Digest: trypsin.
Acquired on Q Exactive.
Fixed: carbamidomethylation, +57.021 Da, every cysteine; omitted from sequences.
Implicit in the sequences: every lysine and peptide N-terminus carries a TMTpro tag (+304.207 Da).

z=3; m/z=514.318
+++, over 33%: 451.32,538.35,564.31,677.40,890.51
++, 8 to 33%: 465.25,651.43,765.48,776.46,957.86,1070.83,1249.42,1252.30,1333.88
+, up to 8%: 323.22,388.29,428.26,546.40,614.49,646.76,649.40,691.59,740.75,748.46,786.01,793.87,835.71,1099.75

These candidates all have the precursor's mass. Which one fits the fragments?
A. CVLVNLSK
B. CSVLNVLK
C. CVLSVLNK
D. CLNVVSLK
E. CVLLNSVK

A, namely CVLVNLSK. Tally of matched b and y ions: 9 for A, 2 for B, 4 for C, 4 for D and 4 for E.

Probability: 99%
Fragment ions:
451.32 y_1
465.25 b_1
538.35 y_2
564.31 b_2
649.40 a_3
651.43 y_3
677.40 b_3
748.46 y_4-NH3
765.48 y_4
776.46 b_4
890.51 b_5